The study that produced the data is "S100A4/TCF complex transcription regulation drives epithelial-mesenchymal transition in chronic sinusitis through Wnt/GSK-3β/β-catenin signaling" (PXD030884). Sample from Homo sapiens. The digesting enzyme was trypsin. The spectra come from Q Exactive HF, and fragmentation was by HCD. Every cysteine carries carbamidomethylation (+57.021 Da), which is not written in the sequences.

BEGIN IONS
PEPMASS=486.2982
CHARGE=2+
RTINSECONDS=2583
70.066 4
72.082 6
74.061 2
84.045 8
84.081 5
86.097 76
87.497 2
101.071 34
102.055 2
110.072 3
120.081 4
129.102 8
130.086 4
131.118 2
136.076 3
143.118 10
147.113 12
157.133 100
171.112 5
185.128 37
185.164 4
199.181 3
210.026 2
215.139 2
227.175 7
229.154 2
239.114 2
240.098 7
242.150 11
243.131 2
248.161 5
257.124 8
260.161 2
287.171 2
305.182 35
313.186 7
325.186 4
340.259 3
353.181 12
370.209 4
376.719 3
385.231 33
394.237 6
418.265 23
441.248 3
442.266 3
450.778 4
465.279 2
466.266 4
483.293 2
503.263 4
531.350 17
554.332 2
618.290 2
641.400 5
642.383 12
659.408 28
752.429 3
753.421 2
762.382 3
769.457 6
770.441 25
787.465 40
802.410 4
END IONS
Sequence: ALQQILGTK - 0.99
PTMs: none; Elemental formula: C43H78N12O13; Calculated monoisotopic mass: 970.5811 Da; Backbone bonds with an ion: 8 of 8; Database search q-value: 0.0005; Taxon: Homo sapiens; Peptide ends: one end was not made by the enzyme
Assigned peaks: imm T (74.06), imm Q-NH3 (84.05), imm K-NH3 (84.08), imm L/I (86.10), imm Q (101.07), y1-H2O (129.10), y1-NH3 (130.09), internal LG-CO (143.12), y1 (147.11), a2 (157.13), internal LG (171.11), b2 (185.13), internal IL-CO (199.18), internal IL (227.18), internal LQ (242.15), y2 (248.16), internal QQ (257.12), y3-H2O (287.17), y3 (305.18), b3 (313.19), internal LQQ (370.21), y7-H2O^2 (385.23), y7^2 (394.24), y4 (418.27), b4 (441.25), y8-NH3^2 (442.27), y8^2 (450.78), internal LQQI (483.29), y5 (531.35), b5 (554.33), y6-H2O (641.40), y6-NH3 (642.38), y6 (659.41), y7-H2O (769.46), y7-NH3 (770.44), y7 (787.47)